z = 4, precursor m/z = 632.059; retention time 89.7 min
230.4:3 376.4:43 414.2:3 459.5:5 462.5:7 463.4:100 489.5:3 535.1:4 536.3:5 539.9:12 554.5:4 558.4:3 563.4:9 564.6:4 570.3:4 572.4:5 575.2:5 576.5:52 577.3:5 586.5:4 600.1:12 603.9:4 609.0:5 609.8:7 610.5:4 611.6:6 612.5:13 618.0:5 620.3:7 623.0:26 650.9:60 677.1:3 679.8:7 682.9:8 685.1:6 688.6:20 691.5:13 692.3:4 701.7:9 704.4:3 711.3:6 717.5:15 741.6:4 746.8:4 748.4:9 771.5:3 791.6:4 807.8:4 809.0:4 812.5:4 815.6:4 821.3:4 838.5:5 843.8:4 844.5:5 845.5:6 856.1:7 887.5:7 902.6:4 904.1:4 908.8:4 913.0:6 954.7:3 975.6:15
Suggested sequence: [TMT6plex]-QTIENSQGAYQEAFDISK[TMT6plex] with a calcium ion in place of two protons (+37.947 Da); the site is not settled - high
Source protein: 14-3-3 protein theta (Ywhaq, P68254); Location: 140-157; Precursor neutral mass: 2524.207 Da
Annotation: y1 = 376.4, y2 = 463.4, b3-H2O = 554.5, y3-H2O = 558.4, b3 = 572.4, y3 = 576.5, y3+i = 577.3, y4 = 691.5, y4+i = 692.3, b4 = 701.7, y11²⁺ = 748.4, y12²⁺ = 812.5, b5 = 815.6, y5 = 838.5, y13²⁺ = 856.1, b6 = 902.6, y14²⁺ = 913.0, b15²⁺ = 975.6

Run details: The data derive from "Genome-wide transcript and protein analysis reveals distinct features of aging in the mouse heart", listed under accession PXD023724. The analysed material came from Mus musculus. Sample conditions: strain: Diversity Outbred; material: heart; mixed in run: 10 mice of ages 6, 12 and 18 months, both sexes. enzyme=trypsin. The peptide ions were fragmented by CID; the mass spectrometer was Orbitrap Fusion. Fragments were measured at unit resolution, so match them within 0.5 m/z.